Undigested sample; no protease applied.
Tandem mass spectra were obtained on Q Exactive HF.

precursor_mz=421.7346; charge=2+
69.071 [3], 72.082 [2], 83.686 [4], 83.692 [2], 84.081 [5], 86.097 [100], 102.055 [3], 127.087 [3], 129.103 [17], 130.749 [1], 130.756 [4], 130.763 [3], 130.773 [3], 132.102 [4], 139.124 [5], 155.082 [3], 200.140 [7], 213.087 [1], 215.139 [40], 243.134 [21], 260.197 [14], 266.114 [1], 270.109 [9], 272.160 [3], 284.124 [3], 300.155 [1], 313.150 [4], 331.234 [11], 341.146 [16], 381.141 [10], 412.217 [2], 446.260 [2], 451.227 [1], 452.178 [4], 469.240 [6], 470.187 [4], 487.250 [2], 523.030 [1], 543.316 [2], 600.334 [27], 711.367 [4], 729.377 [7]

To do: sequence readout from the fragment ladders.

Charge 2+ and m/z 421.7346 put the neutral mass of the precursor at 841.455 Da.

Reading the y ions from the C-terminus, with water plus a proton (19.018) as the start:
y1 132.102: +113.084 = L/I
y2 260.197: +128.095 = K
y3 331.234: +71.037 = A
y4 446.260: +115.026 = D
y5 543.316: +97.056 = P
y6 600.334: +57.018 = G
y7 729.377: +129.043 = E
Between the last y ion and the whole peptide (MH+): 113.08 = L/I

b series (read from the N-terminus; start 1.007, a proton):
b2 243.134: +242.127 = a gap that fits E + L/I, or K + N (order open)
b3 300.155: +57.021 = G
b(n) 711.367: +411.212 = a gap, left open
Whole peptide (MH+, less water) minus the last b ion: 113.08 = L/I

The assignment is IEGPDAKL, and calculation gives its mass as 841.455 Da. The steps do not tell L from I, so the letters chosen there are not shown by the ladders.

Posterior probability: 98%
Interpreted peaks: {"y(1)+": 132.102, "y(2)+": 260.197, "y(3)+": 331.234, "y(4)+": 446.260, "y(5)+": 543.316, "y(5)++": 272.160, "y(6)+": 600.334, "y(7)+": 729.377, "b(2)+": 243.134, "b(3)+": 300.155, "b(7)+": 711.367, "a(2)+": 215.139, "int. GP-CO": 127.087, "int. GP": 155.082, "int. AK": 200.140, "int. PD": 213.087, "int. EGP-H2O": 266.114, "int. GPD": 270.109, "int. EGP": 284.124, "int. GPDA": 341.146, "int. PDAK": 412.217, "immonium K-NH3": 84.081, "immonium L/I": 86.097, "immonium E": 102.055}